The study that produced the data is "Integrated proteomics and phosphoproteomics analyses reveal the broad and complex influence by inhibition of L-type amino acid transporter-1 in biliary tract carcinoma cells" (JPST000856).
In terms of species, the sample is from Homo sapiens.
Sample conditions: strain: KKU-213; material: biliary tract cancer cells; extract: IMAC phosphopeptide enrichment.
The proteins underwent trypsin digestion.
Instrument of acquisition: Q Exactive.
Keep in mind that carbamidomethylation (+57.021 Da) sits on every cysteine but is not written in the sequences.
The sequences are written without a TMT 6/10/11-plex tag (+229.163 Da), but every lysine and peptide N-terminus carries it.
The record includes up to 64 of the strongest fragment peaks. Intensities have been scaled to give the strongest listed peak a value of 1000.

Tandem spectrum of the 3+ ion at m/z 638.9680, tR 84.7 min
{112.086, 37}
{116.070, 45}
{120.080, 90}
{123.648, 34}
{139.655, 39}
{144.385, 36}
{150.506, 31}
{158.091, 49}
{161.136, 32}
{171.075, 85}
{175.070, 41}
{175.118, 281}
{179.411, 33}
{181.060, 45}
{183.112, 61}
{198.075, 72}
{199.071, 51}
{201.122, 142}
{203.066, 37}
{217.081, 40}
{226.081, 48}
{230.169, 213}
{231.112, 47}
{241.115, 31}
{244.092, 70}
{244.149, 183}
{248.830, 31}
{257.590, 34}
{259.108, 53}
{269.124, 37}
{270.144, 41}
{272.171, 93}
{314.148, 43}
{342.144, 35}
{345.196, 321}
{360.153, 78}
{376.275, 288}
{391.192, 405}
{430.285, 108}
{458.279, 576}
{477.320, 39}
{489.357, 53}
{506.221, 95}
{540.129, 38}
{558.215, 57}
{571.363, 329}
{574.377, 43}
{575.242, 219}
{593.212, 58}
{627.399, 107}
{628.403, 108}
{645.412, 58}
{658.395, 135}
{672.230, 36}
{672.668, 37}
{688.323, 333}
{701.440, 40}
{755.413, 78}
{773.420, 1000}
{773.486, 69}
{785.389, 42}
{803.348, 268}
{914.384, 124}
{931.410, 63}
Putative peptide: DLLSDLQDIS[+79.9663]DSER (99%)
Calculated mass: 1913.8822 Da; Mass error: -0.0 ppm; Matched intensity: 66%
Fragment annotation:
175.12	y1
391.19	y3
506.22	y4
345.20	b1
458.28	b2
571.36	b3
658.40	b4
773.42	b5
158.09	y1-NH3
575.24	y5-H3PO4
688.32	y6-H3PO4
803.35	y7-H3PO4
931.41	y8-H3PO4
755.41	b5-H2O
430.29	a2
175.07	internal-SD-CO
183.11	internal-LS-H2O
199.07	internal-SE-H2O
201.12	internal-LS
203.07	internal-SD
217.08	internal-SE
244.09	internal-QD
112.09	R-NH3 immonium
230.17	tag ion